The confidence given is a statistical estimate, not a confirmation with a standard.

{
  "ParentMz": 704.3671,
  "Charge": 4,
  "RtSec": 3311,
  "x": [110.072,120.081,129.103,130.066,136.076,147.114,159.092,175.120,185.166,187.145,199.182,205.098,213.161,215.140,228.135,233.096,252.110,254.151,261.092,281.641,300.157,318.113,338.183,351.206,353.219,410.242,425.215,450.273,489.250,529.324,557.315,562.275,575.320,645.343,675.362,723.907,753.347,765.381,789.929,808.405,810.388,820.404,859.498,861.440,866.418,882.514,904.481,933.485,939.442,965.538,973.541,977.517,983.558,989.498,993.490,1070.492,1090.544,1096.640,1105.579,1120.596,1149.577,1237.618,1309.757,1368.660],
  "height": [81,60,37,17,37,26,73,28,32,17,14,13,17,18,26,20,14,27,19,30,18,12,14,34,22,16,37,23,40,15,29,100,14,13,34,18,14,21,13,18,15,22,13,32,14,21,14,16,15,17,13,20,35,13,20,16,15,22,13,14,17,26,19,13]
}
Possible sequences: {"LVVRPTSETIVNHMFTQWIHSYR": "99%"}
Modifications: none; Formula: C128H196N36O34S; Mass error: -1.5 ppm; Cleavages seen: 16 of 22; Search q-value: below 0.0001; Residues the ladder does not order: L1-V2, V3-E8
Peak labels: imm. H (110.072), imm. F (120.081), imm. Y (136.076), imm. W (159.092), y1 (175.120), a2 (185.166), internal-TI-CO (187.145), b2 (213.161), internal-TI (215.140), internal-NH (252.110), y4²⁺ (281.641), y2 (338.183), y3 (425.215), y4 (562.275), y5 (675.362), b13²⁺ (723.907), y12²⁺ (810.388), y6 (861.440), b8 (882.514), b16-H2O²⁺ (904.481), b9-H2O (965.538), b17²⁺ (977.517), b9 (983.558), y7 (989.498), y8 (1090.544), b10 (1096.640), y9 (1237.618), b12 (1309.757), y10 (1368.660)

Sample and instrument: Enzyme used for proteolysis: trypsin. Acquired with HCD fragmentation.